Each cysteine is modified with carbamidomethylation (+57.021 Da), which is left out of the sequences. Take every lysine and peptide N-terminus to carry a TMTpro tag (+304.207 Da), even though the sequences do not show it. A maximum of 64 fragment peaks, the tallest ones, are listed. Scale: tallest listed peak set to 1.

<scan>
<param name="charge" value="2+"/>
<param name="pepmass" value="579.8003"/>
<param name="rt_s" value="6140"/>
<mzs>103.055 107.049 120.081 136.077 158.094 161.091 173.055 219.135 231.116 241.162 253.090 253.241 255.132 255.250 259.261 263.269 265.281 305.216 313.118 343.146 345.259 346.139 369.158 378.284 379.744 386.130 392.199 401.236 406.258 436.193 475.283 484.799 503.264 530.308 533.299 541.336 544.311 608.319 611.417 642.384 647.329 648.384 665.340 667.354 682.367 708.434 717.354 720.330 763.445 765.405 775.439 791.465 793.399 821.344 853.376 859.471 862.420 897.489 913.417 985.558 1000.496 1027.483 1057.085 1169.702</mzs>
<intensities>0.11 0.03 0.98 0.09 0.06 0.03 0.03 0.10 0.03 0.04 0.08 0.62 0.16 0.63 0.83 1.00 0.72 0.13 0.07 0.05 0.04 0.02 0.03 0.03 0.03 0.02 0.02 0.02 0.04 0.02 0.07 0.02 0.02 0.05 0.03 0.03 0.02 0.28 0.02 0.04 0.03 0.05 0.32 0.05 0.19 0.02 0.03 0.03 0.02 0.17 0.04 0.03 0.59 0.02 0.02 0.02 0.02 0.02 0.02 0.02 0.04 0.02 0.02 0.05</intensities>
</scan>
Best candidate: TSDGQFSL
Chance of being right: 98%
PTMs: only the fixed ones
Formula: C44[13C]7H80N10[15N]2O18
Bonds covered: 6 of 7
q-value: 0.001
Measured neutral mass: 1157.586 Da
Marked peaks: 219.135 is y2 | 406.258 is b1 | 608.319 is b3 | 665.340 is b4 | 793.399 is b5 | 1027.483 is b7 | 475.283 is b2-18 | 647.329 is b4-18 | 765.405 is a5 | 120.081 is immonium F | 305.216 is whole tag

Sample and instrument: The sample was obtained from Cricetulus griseus. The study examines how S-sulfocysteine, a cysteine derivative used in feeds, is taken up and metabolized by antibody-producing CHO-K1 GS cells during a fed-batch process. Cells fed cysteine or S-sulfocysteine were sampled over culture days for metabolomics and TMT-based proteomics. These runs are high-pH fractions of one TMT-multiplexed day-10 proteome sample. Sample details: run type: fraction series; strain: CHO-K1 GS; material: cells; extract: tryptic peptides, high pH reversed-phase fraction; fraction: fraction 2. The proteins had been digested by trypsin. For these measurements the instrument was timsTOF Pro.